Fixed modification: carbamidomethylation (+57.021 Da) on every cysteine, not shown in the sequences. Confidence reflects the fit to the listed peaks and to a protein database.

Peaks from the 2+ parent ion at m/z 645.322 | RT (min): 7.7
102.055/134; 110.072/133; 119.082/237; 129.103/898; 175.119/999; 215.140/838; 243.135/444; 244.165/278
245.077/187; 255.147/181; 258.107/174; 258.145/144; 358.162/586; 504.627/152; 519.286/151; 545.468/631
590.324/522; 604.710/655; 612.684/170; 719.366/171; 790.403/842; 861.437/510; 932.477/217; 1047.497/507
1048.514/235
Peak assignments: y1 at 175.119, y4 at 519.286, y5 at 590.324, y6 at 719.366, y7 at 790.403, y8 at 861.437, y9 at 932.477, y10 at 1047.497, b2 at 243.135, b3 at 358.162, a2 at 215.140, int ED at 245.077, int DAA at 258.107, int KE at 258.145, imm E at 102.055
ID: LEDAAAEASKER [0.99]
Intensity explained: 64% | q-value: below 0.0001 | Source protein: Serine/threonine-protein kinase MRCK beta (Cdc42bpb, Q7TT50) | Location: 633-644 | Organism: Mus musculus

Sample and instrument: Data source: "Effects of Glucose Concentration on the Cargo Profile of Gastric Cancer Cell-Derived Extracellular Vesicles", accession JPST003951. This one is from Mus musculus. Conditions of this sample: strain: GAN-KP gastric cancer cells; material: extracellular vesicles from conditioned medium. Cleaved with trypsin. Instrument: Q Exactive.